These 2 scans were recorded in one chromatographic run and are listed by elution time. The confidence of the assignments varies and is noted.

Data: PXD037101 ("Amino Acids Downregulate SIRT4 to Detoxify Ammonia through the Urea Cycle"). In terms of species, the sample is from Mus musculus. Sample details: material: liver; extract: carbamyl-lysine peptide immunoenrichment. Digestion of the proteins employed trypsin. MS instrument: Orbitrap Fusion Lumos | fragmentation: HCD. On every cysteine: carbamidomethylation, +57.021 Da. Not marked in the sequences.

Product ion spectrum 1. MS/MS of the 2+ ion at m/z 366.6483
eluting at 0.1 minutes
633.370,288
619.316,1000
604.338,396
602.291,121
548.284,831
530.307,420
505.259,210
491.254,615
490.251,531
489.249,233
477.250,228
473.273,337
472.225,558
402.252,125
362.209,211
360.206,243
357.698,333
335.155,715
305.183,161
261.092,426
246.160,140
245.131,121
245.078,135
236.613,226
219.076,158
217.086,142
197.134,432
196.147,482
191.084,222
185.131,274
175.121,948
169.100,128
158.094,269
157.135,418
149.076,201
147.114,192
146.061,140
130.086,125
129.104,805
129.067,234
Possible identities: unknown

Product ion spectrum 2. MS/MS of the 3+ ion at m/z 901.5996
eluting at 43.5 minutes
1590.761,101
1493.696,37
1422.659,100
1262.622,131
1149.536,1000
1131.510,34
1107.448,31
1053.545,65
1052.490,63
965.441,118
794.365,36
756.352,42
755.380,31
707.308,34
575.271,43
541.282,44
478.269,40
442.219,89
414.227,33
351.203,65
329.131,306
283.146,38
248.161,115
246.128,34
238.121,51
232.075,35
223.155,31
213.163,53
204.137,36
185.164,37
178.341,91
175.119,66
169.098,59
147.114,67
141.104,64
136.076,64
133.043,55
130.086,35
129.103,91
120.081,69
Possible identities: unidentified